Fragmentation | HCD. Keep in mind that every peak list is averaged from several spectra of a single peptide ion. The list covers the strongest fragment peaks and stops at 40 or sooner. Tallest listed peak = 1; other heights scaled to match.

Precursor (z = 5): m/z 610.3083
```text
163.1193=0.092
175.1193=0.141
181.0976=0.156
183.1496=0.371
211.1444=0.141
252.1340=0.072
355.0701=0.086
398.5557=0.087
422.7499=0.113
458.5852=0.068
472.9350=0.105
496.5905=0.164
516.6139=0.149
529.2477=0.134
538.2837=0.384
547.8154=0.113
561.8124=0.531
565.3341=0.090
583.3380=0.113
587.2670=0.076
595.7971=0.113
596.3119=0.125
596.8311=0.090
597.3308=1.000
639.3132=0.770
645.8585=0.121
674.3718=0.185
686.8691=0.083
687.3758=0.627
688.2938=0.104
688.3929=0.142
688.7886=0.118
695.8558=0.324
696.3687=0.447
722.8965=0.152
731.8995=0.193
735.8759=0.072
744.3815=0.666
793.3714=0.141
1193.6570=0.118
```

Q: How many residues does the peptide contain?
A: A total of 24 residues.

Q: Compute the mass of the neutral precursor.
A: The calculation (m/z − 1.00728) × 5 returns 3046.505 Da.

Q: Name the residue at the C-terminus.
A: Arginine, symbol R.

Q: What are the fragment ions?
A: y1 (175.1193), y4 (565.3341), y9²⁺ (587.2670), y11²⁺ (688.2938), y13²⁺ (793.3714), y13³⁺ (529.2477), b7²⁺ (561.8124), b8 (1193.6570), b8²⁺ (597.3308), b8³⁺ (398.5557), b9²⁺ (645.8585), b11²⁺ (731.8995), y7-H3PO4²⁺ (422.7499), y9-H3PO4²⁺ (538.2837), y10-H3PO4²⁺ (595.7971), y11-H3PO4²⁺ (639.3132), y12-H3PO4²⁺ (695.8558), y13-H3PO4²⁺ (744.3815), b10-H2O²⁺ (687.3758), b11-H2O²⁺ (722.8965), internal-PL-CO (183.1496), internal-PL (211.1444), y11²⁺ 13C (688.7886), y12-H3PO4²⁺ 13C (696.3687)

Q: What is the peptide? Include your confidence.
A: [+144.1021]-K[+144.1021]RDFASEAPTAPLSDAC[+57.0215]PLS[+79.9663]PHRR
ID confidence: 0.98

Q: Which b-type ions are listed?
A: b7, b8, b9 and b11.

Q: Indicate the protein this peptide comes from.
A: Myosin phosphatase Rho-interacting protein (Mprip, P97434), residues 345 to 368.

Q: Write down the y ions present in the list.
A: y1, y4, y9, y11 and y13.